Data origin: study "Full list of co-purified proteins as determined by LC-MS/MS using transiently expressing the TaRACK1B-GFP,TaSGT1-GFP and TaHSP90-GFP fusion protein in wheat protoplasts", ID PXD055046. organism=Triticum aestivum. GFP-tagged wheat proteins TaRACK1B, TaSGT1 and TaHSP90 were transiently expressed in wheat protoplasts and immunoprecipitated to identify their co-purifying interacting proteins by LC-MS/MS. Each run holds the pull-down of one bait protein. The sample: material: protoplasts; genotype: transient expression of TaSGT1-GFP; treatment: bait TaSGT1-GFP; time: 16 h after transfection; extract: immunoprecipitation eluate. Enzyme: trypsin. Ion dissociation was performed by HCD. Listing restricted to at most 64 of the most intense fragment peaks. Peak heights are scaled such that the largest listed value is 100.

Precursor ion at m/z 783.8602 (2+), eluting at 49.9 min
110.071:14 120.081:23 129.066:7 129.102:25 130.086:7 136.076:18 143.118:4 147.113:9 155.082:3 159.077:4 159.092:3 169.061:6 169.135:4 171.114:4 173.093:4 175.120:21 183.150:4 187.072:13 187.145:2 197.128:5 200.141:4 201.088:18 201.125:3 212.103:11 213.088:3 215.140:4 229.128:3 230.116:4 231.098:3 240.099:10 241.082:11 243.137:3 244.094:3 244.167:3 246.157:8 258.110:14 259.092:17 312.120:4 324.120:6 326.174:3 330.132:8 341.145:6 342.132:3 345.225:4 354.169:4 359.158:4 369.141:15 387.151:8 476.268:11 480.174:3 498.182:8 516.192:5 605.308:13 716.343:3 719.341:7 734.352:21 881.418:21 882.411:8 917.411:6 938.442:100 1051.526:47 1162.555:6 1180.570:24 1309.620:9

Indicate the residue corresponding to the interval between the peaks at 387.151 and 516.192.
The gap equals 129.041 and corresponds to glutamate (E), which has a residue mass of 129.043.

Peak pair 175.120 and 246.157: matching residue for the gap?
Difference 71.037, in line with alanine (A) (residue mass 71.037).

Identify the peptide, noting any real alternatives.
EGAEELGFEEMVAR (99%)

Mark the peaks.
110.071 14 unassigned
120.081 23 F immonium
129.066 7 internal GA
129.102 25 unassigned
130.086 7 unassigned
136.076 18 unassigned
143.118 4 internal LG-CO
147.113 9 unassigned
155.082 3 unassigned
159.077 4 a2
159.092 3 unassigned
169.061 6 b2-H2O
169.135 4 unassigned
171.114 4 internal LG
173.093 4 internal AE-CO
175.120 21 y1
183.150 4 unassigned
187.072 13 b2
187.145 2 unassigned
197.128 5 unassigned
200.141 4 unassigned
201.088 18 internal AE
201.125 3 unassigned
212.103 11 unassigned
213.088 3 unassigned
215.140 4 unassigned
229.128 3 y2-NH3
230.116 4 a3
231.098 3 internal EE-CO
240.099 10 b3-H2O
241.082 11 internal EE-H2O
243.137 3 unassigned
244.094 3 unassigned
244.167 3 unassigned
246.157 8 y2
258.110 14 b3
259.092 17 internal EE
312.120 4 internal AEE-H2O
324.120 6 unassigned
326.174 3 unassigned
330.132 8 internal AEE
341.145 6 unassigned
342.132 3 unassigned
345.225 4 y3
354.169 4 unassigned
359.158 4 a4
369.141 15 b4-H2O
387.151 8 b4
476.268 11 y4
480.174 3 unassigned
498.182 8 b5-H2O
516.192 5 b5
605.308 13 y5
716.343 3 y6-H2O
719.341 7 y13++
734.352 21 y6
881.418 21 y7
882.411 8 unassigned
917.411 6 unassigned
938.442 100 y8
1051.526 47 y9
1162.555 6 y10-H2O
1180.570 24 y10
1309.620 9 y11

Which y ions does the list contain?
y1, y2, y3, y4, y5, y6, y7, y8, y9, y10, y11 and y13.